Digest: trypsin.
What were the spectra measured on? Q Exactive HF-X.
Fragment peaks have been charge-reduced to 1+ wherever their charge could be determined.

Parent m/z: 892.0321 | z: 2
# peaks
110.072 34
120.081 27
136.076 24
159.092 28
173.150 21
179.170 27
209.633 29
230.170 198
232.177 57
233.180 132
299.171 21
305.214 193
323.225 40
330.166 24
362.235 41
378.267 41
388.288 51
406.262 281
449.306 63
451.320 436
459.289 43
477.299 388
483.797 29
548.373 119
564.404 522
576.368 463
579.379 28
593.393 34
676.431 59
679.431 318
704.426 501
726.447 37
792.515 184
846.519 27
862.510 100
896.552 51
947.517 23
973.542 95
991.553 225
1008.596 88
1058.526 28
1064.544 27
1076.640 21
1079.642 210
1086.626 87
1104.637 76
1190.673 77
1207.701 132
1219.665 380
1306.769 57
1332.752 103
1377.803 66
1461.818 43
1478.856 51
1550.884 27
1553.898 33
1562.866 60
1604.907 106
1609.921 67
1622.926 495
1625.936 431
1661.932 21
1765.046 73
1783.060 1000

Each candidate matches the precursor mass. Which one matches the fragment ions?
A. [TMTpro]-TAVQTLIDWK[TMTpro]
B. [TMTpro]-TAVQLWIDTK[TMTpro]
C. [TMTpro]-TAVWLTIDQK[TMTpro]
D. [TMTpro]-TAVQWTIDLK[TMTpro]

Pick D, [TMTpro]-TAVQWTIDLK[TMTpro]. b and y ions with a match: 10 for A, 10 for B, 9 for C and 16 for D.

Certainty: secure, 99%
Fragment matches: Imm-W at 159.092, AVQ internal at 299.171, tag ion at 305.214, TID internal at 330.166, a_1 at 378.267, b_1 at 406.262, a_2 at 449.306, y_1 at 451.320, b_2-18 at 459.289, b_2 at 477.299, a_3 at 548.373, y_2 at 564.404, b_3 at 576.368, a_4 at 676.431, y_3 at 679.431, b_4 at 704.426, y_4 at 792.515, b_6-18 at 973.542, b_6 at 991.553, a_7 at 1076.640, y_6 at 1079.642, b_7-18 at 1086.626, b_7 at 1104.637, y_7-17 at 1190.673, y_7 at 1207.701, b_8 at 1219.665, y_8 at 1306.769, b_9 at 1332.752, y_9 at 1377.803, p at 1783.060